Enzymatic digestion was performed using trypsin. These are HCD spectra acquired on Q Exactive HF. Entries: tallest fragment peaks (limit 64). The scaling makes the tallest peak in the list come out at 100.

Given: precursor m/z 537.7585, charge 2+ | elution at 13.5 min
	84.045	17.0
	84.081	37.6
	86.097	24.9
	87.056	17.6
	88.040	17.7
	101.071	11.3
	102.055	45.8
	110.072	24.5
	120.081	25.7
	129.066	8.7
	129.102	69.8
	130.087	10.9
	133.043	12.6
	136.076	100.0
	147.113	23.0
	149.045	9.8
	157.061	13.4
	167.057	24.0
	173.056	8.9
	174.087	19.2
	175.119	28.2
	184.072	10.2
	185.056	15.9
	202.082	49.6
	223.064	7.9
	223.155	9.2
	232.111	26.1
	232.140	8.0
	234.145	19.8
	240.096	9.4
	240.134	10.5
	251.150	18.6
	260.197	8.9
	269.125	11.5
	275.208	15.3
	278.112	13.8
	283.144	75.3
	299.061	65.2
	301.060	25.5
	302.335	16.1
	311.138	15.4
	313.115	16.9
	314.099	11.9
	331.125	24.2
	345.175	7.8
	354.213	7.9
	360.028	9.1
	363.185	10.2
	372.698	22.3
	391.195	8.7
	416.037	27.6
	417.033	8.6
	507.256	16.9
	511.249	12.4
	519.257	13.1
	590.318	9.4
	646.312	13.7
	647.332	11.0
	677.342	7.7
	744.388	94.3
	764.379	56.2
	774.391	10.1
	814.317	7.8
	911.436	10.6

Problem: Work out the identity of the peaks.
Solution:
| m/z | ion |
|---|---|
| 147.113 | y1 +K |
| 234.145 | y2 +S |
| 363.185 | y3 +E |
| 590.318 | y5 +NI |
| 647.332 | y6 +G |
| 744.388 | y7 +P |
| 372.698 | y7++ |
| 202.082 | b2 +NS |
| 331.125 | b3 +E |
| 129.102 | y1-H2O |
| 130.087 | y1-NH3 |
| 345.175 | y3-H2O |
| 184.072 | b2-H2O |
| 185.056 | b2-NH3 |
| 313.115 | b3-H2O |
| 314.099 | b3-NH3 |
| 87.056 | a1 |
| 174.087 | a2 |
| 269.125 | internal PGN |
| 511.249 | internal PGNIE |
| 84.045 | imm E-H2O |
| 84.081 | imm K-NH3 |
| 86.097 | imm L/I |
| 102.055 | imm E |

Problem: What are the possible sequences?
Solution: NSEPGNIESK
Estimated confidence: 0.99
Runners-up: none in contention